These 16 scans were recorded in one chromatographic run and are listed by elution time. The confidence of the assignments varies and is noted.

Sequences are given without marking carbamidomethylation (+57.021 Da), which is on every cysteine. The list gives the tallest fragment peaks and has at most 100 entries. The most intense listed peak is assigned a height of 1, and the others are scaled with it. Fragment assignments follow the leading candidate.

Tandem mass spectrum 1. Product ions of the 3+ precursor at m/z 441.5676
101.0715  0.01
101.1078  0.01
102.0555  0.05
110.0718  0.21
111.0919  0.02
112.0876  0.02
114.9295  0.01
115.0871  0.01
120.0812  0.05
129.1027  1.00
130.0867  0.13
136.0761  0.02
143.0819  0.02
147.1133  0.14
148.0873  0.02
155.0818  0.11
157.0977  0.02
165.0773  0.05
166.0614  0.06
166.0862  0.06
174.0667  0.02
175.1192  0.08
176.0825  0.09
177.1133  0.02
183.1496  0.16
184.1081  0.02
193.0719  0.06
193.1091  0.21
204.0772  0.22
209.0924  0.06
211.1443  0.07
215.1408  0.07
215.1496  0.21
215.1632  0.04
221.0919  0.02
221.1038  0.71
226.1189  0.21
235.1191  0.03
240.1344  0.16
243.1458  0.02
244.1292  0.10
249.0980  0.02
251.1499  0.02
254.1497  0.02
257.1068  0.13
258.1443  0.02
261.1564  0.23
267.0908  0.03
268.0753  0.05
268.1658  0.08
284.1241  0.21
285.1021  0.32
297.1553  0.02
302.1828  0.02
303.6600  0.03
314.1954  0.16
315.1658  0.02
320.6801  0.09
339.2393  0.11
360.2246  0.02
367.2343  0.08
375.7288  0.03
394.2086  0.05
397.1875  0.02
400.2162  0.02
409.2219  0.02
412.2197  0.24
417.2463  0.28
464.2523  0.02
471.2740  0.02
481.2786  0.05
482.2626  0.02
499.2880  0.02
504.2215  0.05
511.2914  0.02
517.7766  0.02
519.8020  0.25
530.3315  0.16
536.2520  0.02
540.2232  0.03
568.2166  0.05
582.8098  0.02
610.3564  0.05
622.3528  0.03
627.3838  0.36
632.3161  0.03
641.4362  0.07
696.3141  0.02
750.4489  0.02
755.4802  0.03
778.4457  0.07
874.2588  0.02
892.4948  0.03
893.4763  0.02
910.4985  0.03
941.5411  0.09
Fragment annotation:
147.1133: y1 +K
261.1564: y2 +N
360.2246: y3 +V
417.2463: y4 +G
530.3315: y5 +L
627.3838: y6 +P
314.1954: y6²⁺
755.4802: y7 +K
941.5411: y9 +GE
471.2740: y9²⁺
519.8020: y10²⁺ +P
285.1021: b2 +M(ox)H
568.2166: b5 +PGE
696.3141: b6 +K
397.1875: b7²⁺ +P
129.1027: y1-H2O
130.0867: y1-NH3
243.1458: y2-H2O
244.1292: y2-NH3
400.2162: y4-NH3
610.3564: y6-NH3
511.2914: y10-NH3²⁺
221.1038: b2-CH4SO
267.0908: b2-H2O
504.2215: b5-CH4SO
632.3161: b6-CH4SO
257.1068: a2
540.2232: a5
268.1658: int. PLG
284.1241: int. PGE
297.1553: int. GEK-H2O
315.1658: int. GEK
339.2393: int. KPL
367.2343: int. PLGV
412.2197: int. PGEK
481.2786: int. PLGVN
622.3528: int. PGEKPL
101.1078: K immonium
102.0555: E immonium
110.0718: H immonium
Peptide matches:
#1 M(ox)HPGEKPLGVNK: 0.99
Chemical formula: C57H95N17O17S
Explained intensity: 65%

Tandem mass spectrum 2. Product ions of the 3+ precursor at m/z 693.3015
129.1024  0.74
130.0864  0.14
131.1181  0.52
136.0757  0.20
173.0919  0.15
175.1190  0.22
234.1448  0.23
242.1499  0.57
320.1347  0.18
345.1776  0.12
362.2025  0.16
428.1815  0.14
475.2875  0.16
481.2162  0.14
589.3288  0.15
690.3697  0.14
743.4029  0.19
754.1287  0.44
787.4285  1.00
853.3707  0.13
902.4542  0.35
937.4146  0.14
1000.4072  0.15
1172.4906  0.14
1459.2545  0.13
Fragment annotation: none made
Peptide matches: none found

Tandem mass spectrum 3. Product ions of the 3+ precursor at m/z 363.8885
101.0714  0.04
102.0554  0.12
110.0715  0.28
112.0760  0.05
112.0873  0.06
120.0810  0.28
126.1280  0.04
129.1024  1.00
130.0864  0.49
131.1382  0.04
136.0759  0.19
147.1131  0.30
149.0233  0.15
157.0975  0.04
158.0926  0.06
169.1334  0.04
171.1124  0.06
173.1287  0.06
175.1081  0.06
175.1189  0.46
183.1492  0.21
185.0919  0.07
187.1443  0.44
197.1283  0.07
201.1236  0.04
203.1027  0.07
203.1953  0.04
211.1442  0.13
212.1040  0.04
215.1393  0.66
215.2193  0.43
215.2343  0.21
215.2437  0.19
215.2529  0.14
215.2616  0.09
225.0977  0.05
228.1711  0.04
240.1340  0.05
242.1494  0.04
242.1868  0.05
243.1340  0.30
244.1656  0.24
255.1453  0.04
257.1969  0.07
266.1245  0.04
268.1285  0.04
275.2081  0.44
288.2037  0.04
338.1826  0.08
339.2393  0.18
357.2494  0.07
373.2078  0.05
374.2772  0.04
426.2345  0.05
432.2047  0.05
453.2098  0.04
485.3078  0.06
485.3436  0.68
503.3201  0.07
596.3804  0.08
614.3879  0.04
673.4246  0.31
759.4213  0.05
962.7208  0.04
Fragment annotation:
147.1131: y1 +K
275.2081: y2 +K
374.2772: y3 +V
503.3201: y4 +E
673.4246: y6 +AV
203.1027: b2 +TT
129.1024: y1-H2O
130.0864: y1-NH3
257.1969: y2-H2O
357.2494: y3-NH3
485.3078: y4-H2O
185.0919: b2-H2O
175.1081: a2
102.0554: E immonium
Peptide matches:
#1 TTTIAVEVKK: 0.95
Chemical formula: C48H88N12O16
Explained intensity: 32%

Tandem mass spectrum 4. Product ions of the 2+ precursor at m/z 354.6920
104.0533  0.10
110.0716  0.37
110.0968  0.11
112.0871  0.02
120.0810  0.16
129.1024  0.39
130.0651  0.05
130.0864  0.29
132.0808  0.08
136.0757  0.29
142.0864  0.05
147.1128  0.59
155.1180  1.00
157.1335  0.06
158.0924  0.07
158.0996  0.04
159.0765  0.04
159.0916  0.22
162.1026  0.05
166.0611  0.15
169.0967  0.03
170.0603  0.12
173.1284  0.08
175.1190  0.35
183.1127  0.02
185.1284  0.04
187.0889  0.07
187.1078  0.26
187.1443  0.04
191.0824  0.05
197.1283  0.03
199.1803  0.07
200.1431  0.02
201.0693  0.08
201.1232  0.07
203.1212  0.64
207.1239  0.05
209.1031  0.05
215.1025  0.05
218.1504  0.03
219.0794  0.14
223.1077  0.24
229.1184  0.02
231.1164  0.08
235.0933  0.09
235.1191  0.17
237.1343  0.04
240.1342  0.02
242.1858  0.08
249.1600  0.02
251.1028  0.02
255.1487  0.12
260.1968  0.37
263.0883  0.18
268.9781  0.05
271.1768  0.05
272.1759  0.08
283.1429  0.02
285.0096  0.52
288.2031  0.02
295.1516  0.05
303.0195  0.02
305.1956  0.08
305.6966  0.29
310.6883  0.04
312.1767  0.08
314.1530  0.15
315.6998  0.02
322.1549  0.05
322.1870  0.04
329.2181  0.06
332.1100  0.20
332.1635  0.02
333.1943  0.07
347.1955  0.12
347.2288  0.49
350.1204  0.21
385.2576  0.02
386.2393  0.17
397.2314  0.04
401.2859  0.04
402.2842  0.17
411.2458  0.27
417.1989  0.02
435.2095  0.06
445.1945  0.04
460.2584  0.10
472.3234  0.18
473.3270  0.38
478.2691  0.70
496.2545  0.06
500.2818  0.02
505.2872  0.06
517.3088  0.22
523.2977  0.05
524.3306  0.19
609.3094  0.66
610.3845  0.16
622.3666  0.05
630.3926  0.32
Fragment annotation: none made
Peptide matches: not identified

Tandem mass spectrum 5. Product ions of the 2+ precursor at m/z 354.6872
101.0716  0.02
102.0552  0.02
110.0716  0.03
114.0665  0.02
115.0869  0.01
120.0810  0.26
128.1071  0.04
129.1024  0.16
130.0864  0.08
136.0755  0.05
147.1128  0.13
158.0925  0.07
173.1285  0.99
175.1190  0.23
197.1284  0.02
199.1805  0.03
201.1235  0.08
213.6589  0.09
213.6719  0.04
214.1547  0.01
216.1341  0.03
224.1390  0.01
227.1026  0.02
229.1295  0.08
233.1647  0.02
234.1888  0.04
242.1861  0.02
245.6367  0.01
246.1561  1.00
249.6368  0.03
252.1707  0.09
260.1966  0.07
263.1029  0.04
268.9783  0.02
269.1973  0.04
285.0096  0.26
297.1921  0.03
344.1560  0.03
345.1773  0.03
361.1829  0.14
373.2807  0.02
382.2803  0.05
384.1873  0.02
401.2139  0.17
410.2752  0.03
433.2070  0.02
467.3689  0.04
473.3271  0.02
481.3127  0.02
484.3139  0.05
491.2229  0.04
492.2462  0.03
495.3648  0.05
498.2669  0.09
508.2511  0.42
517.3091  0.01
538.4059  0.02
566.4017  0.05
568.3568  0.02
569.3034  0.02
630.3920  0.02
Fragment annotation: none made
Peptide matches: no confident match

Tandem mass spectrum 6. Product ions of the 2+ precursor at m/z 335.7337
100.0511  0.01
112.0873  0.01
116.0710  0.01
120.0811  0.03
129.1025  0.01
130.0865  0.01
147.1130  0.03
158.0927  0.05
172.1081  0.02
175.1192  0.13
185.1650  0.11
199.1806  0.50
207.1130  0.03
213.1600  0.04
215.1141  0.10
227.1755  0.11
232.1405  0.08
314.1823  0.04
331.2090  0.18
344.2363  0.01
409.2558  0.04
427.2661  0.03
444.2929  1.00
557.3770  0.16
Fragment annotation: none made
Peptide matches: unidentified

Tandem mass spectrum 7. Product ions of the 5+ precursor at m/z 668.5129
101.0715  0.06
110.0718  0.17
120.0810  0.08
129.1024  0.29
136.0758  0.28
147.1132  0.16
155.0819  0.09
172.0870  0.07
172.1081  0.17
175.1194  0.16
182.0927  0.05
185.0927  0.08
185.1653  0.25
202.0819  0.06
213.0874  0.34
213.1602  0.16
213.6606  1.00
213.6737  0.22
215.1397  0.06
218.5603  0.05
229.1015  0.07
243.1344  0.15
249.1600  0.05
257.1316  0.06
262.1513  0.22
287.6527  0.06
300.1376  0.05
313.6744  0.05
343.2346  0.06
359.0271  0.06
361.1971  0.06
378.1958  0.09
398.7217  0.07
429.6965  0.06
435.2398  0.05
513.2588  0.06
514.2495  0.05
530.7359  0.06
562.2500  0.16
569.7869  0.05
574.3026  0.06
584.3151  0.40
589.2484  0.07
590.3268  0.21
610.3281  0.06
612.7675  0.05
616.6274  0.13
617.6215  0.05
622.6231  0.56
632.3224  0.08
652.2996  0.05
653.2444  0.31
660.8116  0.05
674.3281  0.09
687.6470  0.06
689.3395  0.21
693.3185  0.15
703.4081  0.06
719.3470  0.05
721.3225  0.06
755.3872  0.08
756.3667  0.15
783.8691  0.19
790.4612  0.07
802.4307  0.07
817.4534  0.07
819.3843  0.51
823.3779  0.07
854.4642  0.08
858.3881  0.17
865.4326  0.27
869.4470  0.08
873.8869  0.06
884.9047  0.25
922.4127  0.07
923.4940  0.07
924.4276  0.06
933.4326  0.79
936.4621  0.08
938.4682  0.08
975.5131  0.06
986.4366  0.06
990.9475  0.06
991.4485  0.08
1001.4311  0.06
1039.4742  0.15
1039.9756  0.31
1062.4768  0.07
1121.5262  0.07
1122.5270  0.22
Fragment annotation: none made
Peptide matches: unknown

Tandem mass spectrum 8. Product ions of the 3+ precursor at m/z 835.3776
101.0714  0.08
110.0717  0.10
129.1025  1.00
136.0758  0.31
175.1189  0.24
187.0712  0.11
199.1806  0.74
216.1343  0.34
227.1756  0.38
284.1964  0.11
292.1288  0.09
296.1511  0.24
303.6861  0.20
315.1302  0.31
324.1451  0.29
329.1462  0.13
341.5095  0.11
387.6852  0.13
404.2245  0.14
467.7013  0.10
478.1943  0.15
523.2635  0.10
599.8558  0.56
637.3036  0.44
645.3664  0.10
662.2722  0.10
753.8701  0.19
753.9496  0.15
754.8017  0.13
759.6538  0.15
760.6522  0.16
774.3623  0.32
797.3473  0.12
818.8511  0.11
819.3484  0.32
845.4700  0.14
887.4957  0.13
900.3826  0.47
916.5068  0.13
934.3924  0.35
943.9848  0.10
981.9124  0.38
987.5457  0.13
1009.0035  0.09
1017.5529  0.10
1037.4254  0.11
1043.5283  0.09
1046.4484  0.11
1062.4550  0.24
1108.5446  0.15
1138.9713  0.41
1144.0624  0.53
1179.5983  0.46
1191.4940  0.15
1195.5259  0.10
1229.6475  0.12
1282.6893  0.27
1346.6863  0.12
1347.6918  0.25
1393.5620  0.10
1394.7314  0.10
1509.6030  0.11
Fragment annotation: none made
Peptide matches: not identified
Several fragments fit a peptide of similar m/z: SKAEAESLYQSKYEELQITAGR, charge 3, m/z 834.42; its peaks: y1 175.1189, b2 216.1343, y4 404.2245, y6 645.3664, y8 887.4957, y10 1179.5983, y12 1394.7314

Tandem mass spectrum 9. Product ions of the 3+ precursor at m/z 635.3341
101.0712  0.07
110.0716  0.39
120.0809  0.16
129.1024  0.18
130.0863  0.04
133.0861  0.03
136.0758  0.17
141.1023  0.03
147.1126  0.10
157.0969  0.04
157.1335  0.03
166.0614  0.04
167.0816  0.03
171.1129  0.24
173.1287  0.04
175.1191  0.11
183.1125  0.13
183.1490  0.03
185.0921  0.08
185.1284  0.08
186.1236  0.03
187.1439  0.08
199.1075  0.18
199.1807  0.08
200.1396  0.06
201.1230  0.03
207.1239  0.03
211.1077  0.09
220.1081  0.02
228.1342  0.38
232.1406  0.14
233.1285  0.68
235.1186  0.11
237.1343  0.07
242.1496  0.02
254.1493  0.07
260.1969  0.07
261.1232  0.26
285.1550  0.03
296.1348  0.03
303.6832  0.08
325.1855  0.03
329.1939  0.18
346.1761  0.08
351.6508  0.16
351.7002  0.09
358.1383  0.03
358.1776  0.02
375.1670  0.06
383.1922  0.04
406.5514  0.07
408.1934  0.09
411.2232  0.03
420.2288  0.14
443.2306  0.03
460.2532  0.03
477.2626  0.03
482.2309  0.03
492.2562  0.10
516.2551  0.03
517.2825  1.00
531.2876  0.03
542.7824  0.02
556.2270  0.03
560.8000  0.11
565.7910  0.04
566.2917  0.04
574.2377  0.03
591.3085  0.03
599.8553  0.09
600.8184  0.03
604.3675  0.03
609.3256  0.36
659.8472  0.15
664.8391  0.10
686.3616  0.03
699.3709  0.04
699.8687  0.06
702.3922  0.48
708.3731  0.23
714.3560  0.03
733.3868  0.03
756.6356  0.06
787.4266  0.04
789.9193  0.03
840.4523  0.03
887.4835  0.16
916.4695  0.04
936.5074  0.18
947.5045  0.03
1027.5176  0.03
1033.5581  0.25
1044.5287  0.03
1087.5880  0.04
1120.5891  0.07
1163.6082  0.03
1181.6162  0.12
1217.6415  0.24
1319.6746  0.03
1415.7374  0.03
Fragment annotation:
175.1191: y1 +R
232.1406: y2 +G
329.1939: y3 +P
492.2562: y4 +Y
702.3922: y6 +PL
351.7002: y6²⁺
420.2288: y7²⁺ +H
936.5074: y8 +P
1033.5581: y9 +P
517.2825: y9²⁺
1120.5891: y10 +S
560.8000: y10²⁺
1217.6415: y11 +P
609.3256: y11²⁺
659.8472: y12²⁺ +T
1415.7374: y13 +P
708.3731: y13²⁺
228.1342: b2 +LN
325.1855: b3 +P
699.3709: y13-H2O²⁺
699.8687: y13-NH3²⁺
211.1077: b2-NH3
200.1396: a2
157.0969: int. PS-CO
167.0816: int. PS-H2O
171.1129: int. PT-CO
185.0921: int. PS
199.1075: int. PT
233.1285: int. PY-CO
261.1232: int. PY
358.1776: int. PYP
375.1670: int. NPY
383.1922: int. PTPS
516.2551: int. PSPPH
110.0716: H immonium
136.0758: Y immonium
Peptide matches:
#1 LNPYPTPSPPHPLYPGR at M+1: 0.90
Chemical formula: C90H131N23O23
Explained intensity: 66%
Probable co-eluting peptide: HPDSHQLFIGNLPHEVDKSELK, charge 4, m/z 635.83; its peaks: y1 147.1126, b2 235.1186, y2 260.1969, b5 574.2377, y5 604.3675, y8 947.5045, y10 1181.6162

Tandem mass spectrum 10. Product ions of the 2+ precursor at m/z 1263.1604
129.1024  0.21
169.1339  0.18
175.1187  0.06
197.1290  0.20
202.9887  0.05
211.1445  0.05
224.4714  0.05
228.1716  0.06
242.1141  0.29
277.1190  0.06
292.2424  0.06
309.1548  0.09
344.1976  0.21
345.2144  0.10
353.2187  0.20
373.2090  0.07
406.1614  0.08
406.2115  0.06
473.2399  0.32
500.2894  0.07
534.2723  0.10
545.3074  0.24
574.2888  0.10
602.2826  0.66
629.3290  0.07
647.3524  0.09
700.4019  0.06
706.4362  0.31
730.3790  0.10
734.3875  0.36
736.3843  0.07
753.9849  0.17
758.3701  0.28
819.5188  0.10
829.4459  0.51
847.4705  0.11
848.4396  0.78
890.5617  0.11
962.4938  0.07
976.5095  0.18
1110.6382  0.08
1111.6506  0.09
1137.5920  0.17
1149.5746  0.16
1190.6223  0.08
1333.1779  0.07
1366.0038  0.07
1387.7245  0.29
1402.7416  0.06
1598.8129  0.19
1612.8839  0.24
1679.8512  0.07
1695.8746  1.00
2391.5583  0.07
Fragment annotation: none made
Peptide matches: unidentified

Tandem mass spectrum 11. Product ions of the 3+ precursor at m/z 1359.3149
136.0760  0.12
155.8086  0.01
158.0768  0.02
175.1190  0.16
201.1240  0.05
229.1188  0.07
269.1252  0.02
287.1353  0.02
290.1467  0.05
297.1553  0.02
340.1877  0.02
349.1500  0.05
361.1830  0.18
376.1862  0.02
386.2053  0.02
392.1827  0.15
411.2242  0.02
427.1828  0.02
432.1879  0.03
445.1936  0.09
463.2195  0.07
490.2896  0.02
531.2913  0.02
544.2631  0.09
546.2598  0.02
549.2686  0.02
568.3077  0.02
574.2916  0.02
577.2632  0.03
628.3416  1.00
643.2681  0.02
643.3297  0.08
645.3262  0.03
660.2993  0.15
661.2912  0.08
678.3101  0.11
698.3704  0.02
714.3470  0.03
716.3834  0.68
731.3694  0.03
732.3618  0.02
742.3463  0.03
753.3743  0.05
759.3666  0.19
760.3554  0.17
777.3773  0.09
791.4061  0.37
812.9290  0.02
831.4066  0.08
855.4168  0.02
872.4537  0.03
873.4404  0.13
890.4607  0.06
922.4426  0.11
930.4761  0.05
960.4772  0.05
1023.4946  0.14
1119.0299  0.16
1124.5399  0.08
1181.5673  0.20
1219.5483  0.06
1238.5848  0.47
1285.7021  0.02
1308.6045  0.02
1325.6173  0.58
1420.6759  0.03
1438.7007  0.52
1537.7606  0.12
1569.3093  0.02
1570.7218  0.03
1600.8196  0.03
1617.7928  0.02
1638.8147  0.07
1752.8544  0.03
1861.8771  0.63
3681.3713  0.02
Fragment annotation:
922.4426: y7
714.3470: y11²⁺
1023.4946: y16²⁺
577.2632: b5
678.3101: b6 +T
791.4061: b7 +L
1181.5673: b10 +FQD
873.4404: b16²⁺
660.2993: b6-H2O
661.2912: b6-NH3
549.2686: a5
136.0760: Y immonium
Peptide matches:
#1 YNDALTLFQDILHSGGTPSMPIYNSMMRSLCRMQK: 0.60

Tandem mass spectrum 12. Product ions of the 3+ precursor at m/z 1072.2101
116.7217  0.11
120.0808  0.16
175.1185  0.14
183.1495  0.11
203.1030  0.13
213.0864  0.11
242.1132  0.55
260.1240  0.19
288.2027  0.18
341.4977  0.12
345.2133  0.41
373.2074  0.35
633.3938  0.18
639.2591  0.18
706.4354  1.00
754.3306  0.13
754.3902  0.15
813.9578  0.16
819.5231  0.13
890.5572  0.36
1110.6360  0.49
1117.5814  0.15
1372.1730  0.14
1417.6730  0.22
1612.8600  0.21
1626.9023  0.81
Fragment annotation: none made
Peptide matches: no peptide assigned

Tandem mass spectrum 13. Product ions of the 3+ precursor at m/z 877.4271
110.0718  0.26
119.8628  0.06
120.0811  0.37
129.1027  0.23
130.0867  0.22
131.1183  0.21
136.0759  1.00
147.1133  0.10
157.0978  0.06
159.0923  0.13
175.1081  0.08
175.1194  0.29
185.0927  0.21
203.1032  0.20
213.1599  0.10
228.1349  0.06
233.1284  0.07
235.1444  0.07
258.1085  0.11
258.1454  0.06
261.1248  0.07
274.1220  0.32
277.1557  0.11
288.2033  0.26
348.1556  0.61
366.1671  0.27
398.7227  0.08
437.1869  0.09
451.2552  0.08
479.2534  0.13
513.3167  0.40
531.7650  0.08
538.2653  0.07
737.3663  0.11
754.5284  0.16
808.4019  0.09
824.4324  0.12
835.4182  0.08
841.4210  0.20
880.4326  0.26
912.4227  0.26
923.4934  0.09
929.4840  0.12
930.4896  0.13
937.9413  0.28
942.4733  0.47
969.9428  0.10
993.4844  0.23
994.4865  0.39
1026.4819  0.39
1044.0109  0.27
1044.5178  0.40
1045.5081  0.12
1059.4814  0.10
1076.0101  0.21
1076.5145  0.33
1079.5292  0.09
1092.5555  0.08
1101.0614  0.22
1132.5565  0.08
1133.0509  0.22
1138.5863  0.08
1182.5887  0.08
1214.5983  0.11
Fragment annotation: none made
Peptide matches: no confident match

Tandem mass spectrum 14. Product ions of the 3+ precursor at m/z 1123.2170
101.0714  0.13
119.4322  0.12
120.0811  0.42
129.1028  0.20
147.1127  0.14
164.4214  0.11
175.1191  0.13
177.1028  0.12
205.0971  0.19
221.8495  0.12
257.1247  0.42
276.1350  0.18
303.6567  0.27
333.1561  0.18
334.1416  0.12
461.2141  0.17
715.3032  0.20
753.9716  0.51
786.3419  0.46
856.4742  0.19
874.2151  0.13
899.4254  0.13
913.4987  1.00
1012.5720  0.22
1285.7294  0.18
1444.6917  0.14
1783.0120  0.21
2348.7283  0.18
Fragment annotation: none made
Peptide matches: no peptide assigned

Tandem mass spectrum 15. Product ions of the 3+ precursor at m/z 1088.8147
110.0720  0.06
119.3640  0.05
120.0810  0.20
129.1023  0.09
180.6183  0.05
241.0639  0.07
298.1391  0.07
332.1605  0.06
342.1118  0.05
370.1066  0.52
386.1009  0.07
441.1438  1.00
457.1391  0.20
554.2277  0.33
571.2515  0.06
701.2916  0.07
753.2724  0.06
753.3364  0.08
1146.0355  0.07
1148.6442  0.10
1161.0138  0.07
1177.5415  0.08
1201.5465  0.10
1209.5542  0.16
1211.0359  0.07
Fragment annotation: none made
Peptide matches: none found

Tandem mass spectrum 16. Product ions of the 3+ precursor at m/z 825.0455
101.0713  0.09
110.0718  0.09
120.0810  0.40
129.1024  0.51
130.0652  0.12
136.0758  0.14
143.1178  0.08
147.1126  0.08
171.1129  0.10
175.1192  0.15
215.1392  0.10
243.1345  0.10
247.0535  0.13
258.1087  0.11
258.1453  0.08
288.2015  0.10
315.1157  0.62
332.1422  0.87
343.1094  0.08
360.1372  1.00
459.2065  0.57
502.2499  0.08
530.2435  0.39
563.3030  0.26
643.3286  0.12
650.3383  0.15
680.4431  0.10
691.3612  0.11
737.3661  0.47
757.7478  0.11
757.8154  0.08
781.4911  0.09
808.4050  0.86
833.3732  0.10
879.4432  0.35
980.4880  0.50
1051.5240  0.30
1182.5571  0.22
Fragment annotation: none made
Peptide matches: no peptide assigned

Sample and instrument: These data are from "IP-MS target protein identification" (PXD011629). Antibody cross-linked to CNBr-activated Sepharose 4B, pull-down from membrane or nuclear extracts; target band excised from Coomassie-stained SDS-PAGE, in-gel digested; LC-MS/MS on Q Exactive or LTQ Orbitrap Velos. The sample: material: SDS-PAGE gel band of immunoprecipitate; treatment: immunoprecipitation with monoclonal antibody; extract: antibody pull-down, in-gel digest. The digest was prepared with trypsin. Peptides were fragmented with HCD.